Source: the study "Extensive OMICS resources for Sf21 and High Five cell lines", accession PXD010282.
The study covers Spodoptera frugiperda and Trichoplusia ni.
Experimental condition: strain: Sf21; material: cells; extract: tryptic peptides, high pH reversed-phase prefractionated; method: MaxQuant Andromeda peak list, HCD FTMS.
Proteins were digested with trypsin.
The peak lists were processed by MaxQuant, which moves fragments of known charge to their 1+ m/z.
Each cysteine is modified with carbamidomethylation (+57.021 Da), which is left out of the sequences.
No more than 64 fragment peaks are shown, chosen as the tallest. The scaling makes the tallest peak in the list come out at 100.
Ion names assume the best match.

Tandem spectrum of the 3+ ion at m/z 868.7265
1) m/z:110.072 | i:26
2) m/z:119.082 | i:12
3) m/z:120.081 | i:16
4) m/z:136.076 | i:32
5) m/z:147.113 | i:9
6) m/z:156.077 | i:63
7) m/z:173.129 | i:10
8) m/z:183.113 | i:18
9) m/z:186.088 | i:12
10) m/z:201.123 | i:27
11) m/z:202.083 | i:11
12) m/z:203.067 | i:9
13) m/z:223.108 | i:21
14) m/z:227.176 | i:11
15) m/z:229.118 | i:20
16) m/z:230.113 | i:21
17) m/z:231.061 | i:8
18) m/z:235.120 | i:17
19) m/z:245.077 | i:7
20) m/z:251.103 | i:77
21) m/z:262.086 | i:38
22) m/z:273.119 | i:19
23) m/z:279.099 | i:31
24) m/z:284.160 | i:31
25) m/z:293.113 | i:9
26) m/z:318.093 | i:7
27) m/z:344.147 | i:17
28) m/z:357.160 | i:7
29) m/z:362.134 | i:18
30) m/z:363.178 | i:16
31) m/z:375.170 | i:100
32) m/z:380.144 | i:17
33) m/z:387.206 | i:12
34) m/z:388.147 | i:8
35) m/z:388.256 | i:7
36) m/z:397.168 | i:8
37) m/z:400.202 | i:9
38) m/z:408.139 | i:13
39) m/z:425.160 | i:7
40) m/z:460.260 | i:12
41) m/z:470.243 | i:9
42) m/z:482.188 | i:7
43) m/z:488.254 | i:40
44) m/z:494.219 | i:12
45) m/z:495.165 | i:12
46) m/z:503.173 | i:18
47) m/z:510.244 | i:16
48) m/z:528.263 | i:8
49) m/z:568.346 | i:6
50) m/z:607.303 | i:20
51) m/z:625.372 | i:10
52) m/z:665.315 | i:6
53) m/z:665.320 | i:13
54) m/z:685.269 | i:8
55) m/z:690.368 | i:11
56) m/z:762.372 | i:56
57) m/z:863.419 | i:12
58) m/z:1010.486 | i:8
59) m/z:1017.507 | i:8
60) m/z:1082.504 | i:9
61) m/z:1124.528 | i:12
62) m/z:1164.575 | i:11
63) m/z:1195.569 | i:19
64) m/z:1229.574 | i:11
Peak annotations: y1 = 156.077, y3 = 400.202, y4 = 528.263, y5 = 665.320, y6 = 762.372, y7 = 863.419, y8 = 1010.486, y9 = 1124.528, y10 = 1195.569, b2 = 229.118, b3 = 344.147, a2 = 201.123, internal-SNA = 273.119, internal-DDS = 318.093, internal-SYE-H2O = 362.134, internal-PHQ = 363.178, internal-SYE = 380.144, internal-DSNA = 388.147, internal-HQM = 397.168, internal-YED = 408.139, internal-PHQM = 494.219, internal-PHQMI = 607.303, imm H = 110.072, imm F = 120.081, imm Y = 136.076
Proposed sequence: IDDSNASLSYEDVANFTPHQMIH - 99%
Molecular formula: C112H166N30O40S
Monoisotopic mass: 2603.1598 Da
Precursor mass error: -0.8 ppm
Share of listed intensity explained: 41%
Cleavages seen: 11 of 22
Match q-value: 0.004
Specificity: one end was not made by the enzyme
Order not shown by the fragments: I1-D2, S4-V13, M21-I22